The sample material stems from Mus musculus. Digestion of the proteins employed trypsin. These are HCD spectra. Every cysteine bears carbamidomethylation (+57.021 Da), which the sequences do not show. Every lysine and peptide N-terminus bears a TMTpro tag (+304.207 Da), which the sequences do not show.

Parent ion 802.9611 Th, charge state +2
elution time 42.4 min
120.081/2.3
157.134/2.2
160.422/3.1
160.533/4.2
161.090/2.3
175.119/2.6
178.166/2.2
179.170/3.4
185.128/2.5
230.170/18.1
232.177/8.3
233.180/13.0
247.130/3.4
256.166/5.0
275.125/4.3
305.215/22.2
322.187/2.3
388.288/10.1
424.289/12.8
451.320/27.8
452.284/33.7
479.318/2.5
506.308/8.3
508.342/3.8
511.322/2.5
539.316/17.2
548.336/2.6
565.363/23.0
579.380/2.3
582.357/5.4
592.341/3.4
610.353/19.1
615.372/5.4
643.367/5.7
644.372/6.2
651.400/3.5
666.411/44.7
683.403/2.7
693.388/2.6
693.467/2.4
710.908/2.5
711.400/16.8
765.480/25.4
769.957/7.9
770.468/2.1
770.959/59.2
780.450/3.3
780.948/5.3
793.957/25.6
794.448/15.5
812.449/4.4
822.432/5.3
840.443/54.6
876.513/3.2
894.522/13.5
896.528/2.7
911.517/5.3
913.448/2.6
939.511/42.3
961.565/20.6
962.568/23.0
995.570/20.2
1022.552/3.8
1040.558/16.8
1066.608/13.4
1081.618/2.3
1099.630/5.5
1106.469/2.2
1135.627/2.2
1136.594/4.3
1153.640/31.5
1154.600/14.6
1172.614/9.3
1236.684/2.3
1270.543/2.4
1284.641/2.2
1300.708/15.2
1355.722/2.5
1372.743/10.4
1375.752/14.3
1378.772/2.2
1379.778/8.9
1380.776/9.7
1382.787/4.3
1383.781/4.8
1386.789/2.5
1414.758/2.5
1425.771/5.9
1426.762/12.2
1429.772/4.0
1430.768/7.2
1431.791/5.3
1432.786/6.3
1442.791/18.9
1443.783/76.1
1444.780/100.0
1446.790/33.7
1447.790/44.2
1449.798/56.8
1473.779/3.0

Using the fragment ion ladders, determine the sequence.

In neutral form, the 2+ precursor at m/z 802.9611 has a mass of 1603.908 Da.

The y ions, taken from the C-terminus, build up from water plus a proton (19.018):
y1 451.320: +432.302 = K(+304.21)
y2 565.363: +114.043 = N
y3 666.411: +101.048 = T
y4 765.480: +99.069 = V
y5 894.522: +129.042 = E
y6 995.570: +101.048 = T
y7 1066.608: +71.038 = A
y8 1153.640: +87.032 = S
Interval from the last y ion to the full peptide (MH+): 451.27 = F with the terminal +304.21

Reading the b ions from the N-terminus, with a proton (1.007) as the start:
b1 452.284: +451.277 = F with the terminal +304.21
b2 539.316: +87.032 = S
b3 610.353: +71.037 = A
b4 711.400: +101.047 = T
b5 840.443: +129.043 = E
b6 939.511: +99.068 = V
b7 1040.558: +101.047 = T
b8 1154.600: +114.042 = N
Taking water and the last b ion from MH+ leaves 432.30 = K(+304.21)

The matched peptide is FSATEVTNK, calculated mass 1603.907 Da.

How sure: firm
Annotated peaks: 451.32 is y_1 +K, 565.36 is y_2 +N, 666.41 is y_3 +T, 765.48 is y_4 +V, 894.52 is y_5 +E, 995.57 is y_6 +T, 1066.61 is y_7 +A, 1153.64 is y_8 +S, 452.28 is b_1 +F, 539.32 is b_2 +S, 610.35 is b_3 +A, 711.40 is b_4 +T, 840.44 is b_5 +E, 939.51 is b_6 +V, 1040.56 is b_7 +T, 1154.60 is b_8 +N, 548.34 is y_2-NH3, 876.51 is y_5-H2O, 1135.63 is y_8-H2O, 592.34 is b_3-H2O, 693.39 is b_4-H2O, 822.43 is b_5-H2O, 1022.55 is b_7-H2O, 1136.59 is b_8-H2O, 424.29 is a_1, 511.32 is a_2, 582.36 is a_3, 683.40 is a_4, 812.45 is a_5, 911.52 is a_6, 793.96 is p-H2O++, 794.45 is p-NH3++, 120.08 is immonium F, 305.22 is whole tag